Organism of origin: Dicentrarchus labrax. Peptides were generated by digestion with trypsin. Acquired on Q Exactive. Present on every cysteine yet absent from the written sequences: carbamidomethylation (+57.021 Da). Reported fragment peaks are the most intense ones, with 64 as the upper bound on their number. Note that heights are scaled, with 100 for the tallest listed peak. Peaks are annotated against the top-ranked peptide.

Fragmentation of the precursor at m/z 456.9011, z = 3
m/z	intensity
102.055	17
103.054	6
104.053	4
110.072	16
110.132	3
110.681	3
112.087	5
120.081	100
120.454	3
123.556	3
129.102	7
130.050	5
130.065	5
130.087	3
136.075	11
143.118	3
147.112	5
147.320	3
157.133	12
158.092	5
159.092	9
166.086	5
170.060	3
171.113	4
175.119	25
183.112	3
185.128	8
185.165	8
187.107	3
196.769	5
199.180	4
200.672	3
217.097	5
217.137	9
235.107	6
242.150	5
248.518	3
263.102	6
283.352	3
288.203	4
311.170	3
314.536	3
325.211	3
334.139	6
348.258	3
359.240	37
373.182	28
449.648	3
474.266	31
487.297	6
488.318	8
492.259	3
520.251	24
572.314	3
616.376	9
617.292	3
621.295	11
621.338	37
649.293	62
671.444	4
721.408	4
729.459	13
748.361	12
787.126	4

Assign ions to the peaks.
y1 +R (175.119), y2 +L (288.203), y3 +A (359.240), y4 +D (474.266), y5 +F (621.338), y5^2+ (311.170), b3 +RTD (373.182), b4 +F (520.251), b5 +E (649.293), b6 +V (748.361), y1-NH3 (158.092), a4 (492.259), a5 (621.295), internal-AL-CO (157.133), internal-AL (185.128), internal-DF-CO (235.107), internal-DF (263.102), internal-FDA (334.139), E immonium (102.055), R-NH3 immonium (112.087), F immonium (120.081)

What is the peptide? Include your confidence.
RTDFEVFDALR
Reliability: 99%

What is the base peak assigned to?
mz=120.081; ion=F immonium; description=the immonium ion of phenylalanine

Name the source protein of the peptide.
Protein kinase, AMP-activated, beta 1 non-catalytic subunit, b (prkab1b, A0A8C4F5D9), residues 147 to 157.

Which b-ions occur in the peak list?
b3, b4, b5 and b6.

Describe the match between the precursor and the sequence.
The m/z should be 456.9017 in theory, so the error is -1.4 ppm.